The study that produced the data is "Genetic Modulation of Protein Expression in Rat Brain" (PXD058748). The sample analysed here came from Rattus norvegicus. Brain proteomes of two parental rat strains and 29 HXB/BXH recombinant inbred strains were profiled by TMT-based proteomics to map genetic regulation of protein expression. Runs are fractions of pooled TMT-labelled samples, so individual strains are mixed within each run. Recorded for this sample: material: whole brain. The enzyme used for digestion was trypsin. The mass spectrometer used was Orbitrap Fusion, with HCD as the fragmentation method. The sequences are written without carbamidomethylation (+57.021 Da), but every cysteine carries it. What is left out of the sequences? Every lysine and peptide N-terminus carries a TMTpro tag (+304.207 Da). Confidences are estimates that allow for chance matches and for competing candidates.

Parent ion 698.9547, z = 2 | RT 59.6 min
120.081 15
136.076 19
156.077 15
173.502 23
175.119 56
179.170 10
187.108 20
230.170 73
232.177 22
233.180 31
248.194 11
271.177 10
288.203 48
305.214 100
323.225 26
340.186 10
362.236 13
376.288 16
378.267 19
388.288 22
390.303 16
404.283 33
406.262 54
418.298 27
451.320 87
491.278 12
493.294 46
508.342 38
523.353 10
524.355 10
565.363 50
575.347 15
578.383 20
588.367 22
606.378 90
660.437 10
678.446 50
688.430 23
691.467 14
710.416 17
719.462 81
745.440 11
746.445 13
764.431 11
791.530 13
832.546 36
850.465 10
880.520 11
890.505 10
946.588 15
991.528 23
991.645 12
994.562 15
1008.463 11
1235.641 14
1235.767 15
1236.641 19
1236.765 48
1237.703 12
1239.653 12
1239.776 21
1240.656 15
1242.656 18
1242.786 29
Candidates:
1. TSLILNK | near certain, 98%
Explained intensity: 43%; Precursor neutral mass: 1395.895 Da
Peak annotations: [(305.21, "cleaved tag"), (606.38, "b3"), (451.32, "y1"), (719.46, "b4"), (406.26, "b1"), (565.36, "y2"), (678.45, "y3"), (493.29, "b2"), (832.55, "b5"), (588.37, "b3-18"), (578.38, "a3"), (378.27, "a1"), (946.59, "b6"), (691.47, "a4"), (791.53, "y4"), (991.65, "y6"), (660.44, "y3-18")]